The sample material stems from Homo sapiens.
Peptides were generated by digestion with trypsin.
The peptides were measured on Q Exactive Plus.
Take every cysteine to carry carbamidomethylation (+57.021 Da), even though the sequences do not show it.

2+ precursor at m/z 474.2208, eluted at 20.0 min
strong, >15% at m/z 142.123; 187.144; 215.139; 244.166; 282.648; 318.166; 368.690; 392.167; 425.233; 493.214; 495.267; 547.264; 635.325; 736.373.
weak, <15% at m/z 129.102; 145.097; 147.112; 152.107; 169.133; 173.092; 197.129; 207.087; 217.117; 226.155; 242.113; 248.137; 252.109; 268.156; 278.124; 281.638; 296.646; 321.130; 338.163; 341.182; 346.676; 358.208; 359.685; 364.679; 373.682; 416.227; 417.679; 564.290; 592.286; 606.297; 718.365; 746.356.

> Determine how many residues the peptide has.
Peptide length = 8 residues.

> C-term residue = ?
K (lysine).

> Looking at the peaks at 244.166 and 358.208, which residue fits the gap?
Gap: 114.042 | Match: asparagine (N) | Residue mass: 114.043

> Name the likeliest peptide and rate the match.
1. ITAS(+79.97)HNPK: very high, 99%

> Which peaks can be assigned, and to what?
129.102 is y1-18; 145.097 is internal TA-28; 147.112 is y1; 173.092 is internal TA; 187.144 is a2; 197.129 is b2-18; 215.139 is b2; 226.155 is y2-18; 244.166 is y2; 248.137 is y4^2; 252.109 is internal HN; 282.648 is y5-98^2; 318.166 is y6-98^2; 341.182 is y3-17; 358.208 is y3; 368.690 is y7-98^2; 417.679 is y7^2; 425.233 is precursor-98^2; 495.267 is y4; 564.290 is y5-98; 606.297 is b6-98; 635.325 is y6-98; 736.373 is y7-98

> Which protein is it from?
Phosphopentomutase (PGM2, Q96G03), residues 162 to 169.

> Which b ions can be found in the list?
b2.

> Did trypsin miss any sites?
There are none.

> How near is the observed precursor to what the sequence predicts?
From the calculated m/z, 474.2209, an error of -0.3 ppm follows.